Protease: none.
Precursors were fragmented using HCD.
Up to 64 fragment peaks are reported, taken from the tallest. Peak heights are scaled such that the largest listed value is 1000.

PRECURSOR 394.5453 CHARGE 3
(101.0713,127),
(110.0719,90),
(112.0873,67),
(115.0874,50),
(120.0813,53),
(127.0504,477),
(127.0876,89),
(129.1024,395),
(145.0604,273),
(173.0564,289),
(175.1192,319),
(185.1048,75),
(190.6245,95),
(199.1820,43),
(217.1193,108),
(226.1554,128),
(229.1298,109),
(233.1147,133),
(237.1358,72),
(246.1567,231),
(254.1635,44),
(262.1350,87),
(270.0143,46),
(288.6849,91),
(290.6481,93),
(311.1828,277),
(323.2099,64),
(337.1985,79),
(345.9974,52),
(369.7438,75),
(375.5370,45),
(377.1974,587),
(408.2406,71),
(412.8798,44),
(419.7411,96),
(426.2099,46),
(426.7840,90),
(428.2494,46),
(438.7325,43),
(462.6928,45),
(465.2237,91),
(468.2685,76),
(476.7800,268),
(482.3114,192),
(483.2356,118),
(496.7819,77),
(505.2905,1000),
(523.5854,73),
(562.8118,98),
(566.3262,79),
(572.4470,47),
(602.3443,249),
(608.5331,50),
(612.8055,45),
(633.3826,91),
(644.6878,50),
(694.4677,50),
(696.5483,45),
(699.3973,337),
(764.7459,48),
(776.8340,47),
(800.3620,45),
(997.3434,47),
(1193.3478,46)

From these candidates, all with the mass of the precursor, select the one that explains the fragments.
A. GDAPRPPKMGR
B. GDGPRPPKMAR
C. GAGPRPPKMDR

B fits best.

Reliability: 0.99
What each peak is: 112.0873 [R-NH3 immonium], 145.0604 [a2], 173.0564 [b2], 175.1192 [y1], 226.1554 [int PK], 229.1298 [y2-NH3], 233.1147 [b5-H2O++], 246.1567 [y2], 254.1635 [int PR], 290.6481 [b6++], 311.1828 [int GPR], 323.2099 [int PPK], 337.1985 [y9+++], 375.5370 [y10+++], 377.1974 [y3], 419.7411 [y7-NH3++], 426.2099 [int DGPR], 428.2494 [y7++], 465.2237 [b5-H2O], 468.2685 [y8-NH3++], 476.7800 [y8++], 483.2356 [b5], 496.7819 [y9-NH3++], 505.2905 [y4], 562.8118 [y10++], 602.3443 [y5], 699.3973 [y6]